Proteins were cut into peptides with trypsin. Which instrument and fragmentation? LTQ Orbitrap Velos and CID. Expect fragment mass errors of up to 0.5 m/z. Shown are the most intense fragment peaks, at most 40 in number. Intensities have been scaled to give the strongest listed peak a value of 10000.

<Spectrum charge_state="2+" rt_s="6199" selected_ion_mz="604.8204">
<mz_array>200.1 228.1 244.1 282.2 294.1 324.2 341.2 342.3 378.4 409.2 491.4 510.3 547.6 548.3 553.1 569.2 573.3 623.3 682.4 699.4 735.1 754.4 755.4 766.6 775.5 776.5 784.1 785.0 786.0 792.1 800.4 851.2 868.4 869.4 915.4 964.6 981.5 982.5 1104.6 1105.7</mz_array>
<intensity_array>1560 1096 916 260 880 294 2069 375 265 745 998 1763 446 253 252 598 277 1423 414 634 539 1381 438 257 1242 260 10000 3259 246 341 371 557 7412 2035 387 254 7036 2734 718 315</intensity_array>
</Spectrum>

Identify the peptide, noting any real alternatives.
#1 NLINMLTDFK [confident]

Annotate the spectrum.
a2: 200.1
b2: 228.1
y2: 294.1
b3-NH3: 324.2
b3: 341.2
y3: 409.2
y8²⁺: 491.4
y4: 510.3
y5: 623.3
b6-NH3: 682.4
b6: 699.4
y6: 754.4
y6 iso1: 755.4
b7: 800.4
y7: 868.4
y7 iso1: 869.4
b8: 915.4
y8-NH3: 964.6
y8: 981.5
y8 iso1: 982.5

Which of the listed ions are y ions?
y2, y3, y4, y5, y6, y7 and y8.

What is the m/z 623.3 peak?
Ion: y5. m/z: 623.3. Corresponds to the last 5 residues (LTDFK), charge 1+.